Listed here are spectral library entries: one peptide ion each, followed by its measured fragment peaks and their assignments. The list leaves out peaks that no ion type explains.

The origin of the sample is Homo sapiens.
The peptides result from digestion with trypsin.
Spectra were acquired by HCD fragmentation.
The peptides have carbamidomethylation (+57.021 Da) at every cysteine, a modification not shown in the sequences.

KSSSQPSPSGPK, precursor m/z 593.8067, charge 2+
	129.102;6465 = y1-18
	130.086;294 = y1-17
	147.113;715 = y1
	155.082;240 = int(GP)
	185.092;496 = int(PS)
	198.124;779 = b2-18
	199.108;328 = b2-17
	216.098;498 = int(SQ)
	216.134;1223 = b2
	226.155;721 = y2-18
	244.166;1482 = y2
	264.135;224 = int(PSP-18)
	282.146;224 = int(PSP)
	285.157;220 = b3-18
	301.187;1356 = y3
	303.168;352 = b3
	369.177;389 = int(PSPS)
	372.189;341 = b4-18
	388.220;613 = y4
	390.200;264 = b4
	426.199;400 = int(PSPSG)
	467.261;348 = y5-18
	485.272;5122 = y5
	500.248;386 = b5-18
	501.231;375 = b5-17
	518.256;490 = b5
	572.304;1096 = y6
	584.801;875 = prec-18^2
	585.300;881 = prec-18^2 isotope
	651.346;731 = y7-18
	669.357;10000 = y7
	702.342;566 = b7
	779.407;384 = y8-18
	780.390;1279 = y8-17
	797.409;416 = y8
	884.447;1139 = y9
	943.445;302 = b10
	971.479;3020 = y10
	1040.498;707 = b11
	1058.511;4573 = y11
Assignment confidence: confident, 99%